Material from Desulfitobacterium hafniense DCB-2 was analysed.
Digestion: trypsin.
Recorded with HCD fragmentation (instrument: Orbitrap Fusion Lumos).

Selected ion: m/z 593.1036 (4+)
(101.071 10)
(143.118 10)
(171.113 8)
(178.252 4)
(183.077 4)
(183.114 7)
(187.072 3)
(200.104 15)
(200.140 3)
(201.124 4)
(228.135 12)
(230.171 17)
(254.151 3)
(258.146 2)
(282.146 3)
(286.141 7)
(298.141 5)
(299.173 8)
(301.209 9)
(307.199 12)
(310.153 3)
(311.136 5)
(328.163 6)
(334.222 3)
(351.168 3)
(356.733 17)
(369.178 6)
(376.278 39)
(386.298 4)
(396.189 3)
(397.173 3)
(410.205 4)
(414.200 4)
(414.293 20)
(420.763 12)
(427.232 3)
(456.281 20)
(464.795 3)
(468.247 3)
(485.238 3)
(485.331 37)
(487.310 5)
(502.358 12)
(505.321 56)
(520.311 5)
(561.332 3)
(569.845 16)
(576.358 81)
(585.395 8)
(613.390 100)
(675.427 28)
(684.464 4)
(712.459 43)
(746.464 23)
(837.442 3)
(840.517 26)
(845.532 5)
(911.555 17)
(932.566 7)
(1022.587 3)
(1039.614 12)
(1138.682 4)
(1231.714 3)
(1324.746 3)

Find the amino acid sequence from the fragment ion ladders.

The precursor m/z of 593.1036 at charge 4+ translates to a neutral mass of 2368.385 Da.

Stepping through the y ions from the C-terminus, beginning from water plus a proton (19.018):
y1 376.278: +357.260 = K(+229.16)
y2 505.321: +129.043 = E
y3 576.358: +71.037 = A
y4 675.427: +99.069 = V
y5 746.464: +71.037 = A
y6 845.532: +99.068 = V
y7 932.566: +87.034 = S
y 1231.714: +299.148 = a gap that could be L/I + W
Spacing between the final y ion and MH+: 1137.68 = residues left unassigned

From a start of one proton (1.007), the b ions read from the N-terminal end:
b1 301.209: +300.202 = A with the terminal +229.16
b2 414.293: +113.084 = L/I
b3 485.331: +71.038 = A
b4 613.390: +128.059 = Q
b5 712.459: +99.069 = V
b6 840.517: +128.058 = Q
b7 911.555: +71.038 = A
b8 1039.614: +128.059 = Q
b9 1138.682: +99.068 = V
b 1324.746: +186.064 = a gap that could be W, or A + D, or E + G

b 1324.746 plus y 932.566 differs from the neutral mass plus two protons by 113.09 = L/I

Combined: [TMT6plex]-ALAQVQAQV<gap 186.064>LSVAVAEK[TMT6plex]. These steps give only the mass of each gap. I and L are not distinguished.

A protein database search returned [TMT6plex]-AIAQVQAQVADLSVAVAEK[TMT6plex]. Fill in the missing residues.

AD accounts for the 186.064 gap (calc. 186.064).
Its calculated mass is 2368.373 Da, and the precursor gives 2368.385.

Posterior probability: 99%
Ions assigned: Imm-Q = 101.071, int VA-CO = 143.118, int VA = 171.113, int LS-H2O = 183.114, int AD = 187.072, int AQ = 200.104, int QV-CO = 200.140, int LS = 201.124, int QV = 228.135, tag ion = 230.171, int SVA = 258.146, int VAD = 286.141, int AQV = 299.173, b1 = 301.209, int QAQ = 328.163, y1 = 376.278, a2 = 386.298, int QVAD = 414.200, b2 = 414.293, int AQVQ = 427.232, b3 = 485.331, y2-H2O = 487.310, y2 = 505.321, y3 = 576.358, a4 = 585.395, b4 = 613.390, y4 = 675.427, a5 = 684.464, b5 = 712.459, y5 = 746.464, b6 = 840.517, y6 = 845.532, b7 = 911.555, y7 = 932.566, b8-NH3 = 1022.587, b8 = 1039.614, b9 = 1138.682, y10 = 1231.714, b11 = 1324.746